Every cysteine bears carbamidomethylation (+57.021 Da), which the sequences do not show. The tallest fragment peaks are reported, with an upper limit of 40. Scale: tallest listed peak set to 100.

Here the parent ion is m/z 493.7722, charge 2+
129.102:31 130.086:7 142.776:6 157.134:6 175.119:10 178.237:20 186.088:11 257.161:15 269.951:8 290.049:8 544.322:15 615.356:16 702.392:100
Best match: GAGVSAAQVAR, firm
PTMs: none
Formula: C40H71N15O14
Calculated mass: 985.5305 Da
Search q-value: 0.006
From protein: Rho guanine nucleotide exchange factor 28 (LOC113495890, A0A7E5VQY6)
Protein's organism: Trichoplusia ni
Peak annotations:
175.12: y1 +R
544.32: y5
615.36: y6 +A
702.39: y7 +S
186.09: b3 +GAG

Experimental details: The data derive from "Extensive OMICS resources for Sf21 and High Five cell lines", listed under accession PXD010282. Species listed for the study: Spodoptera frugiperda and Trichoplusia ni. Sample conditions: strain: High Five; material: cells; extract: tryptic peptides, high pH reversed-phase prefractionated; method: MaxQuant Andromeda peak list, HCD FTMS. Digestion: trypsin. Fragment peaks have been charge-reduced to 1+ wherever their charge could be determined.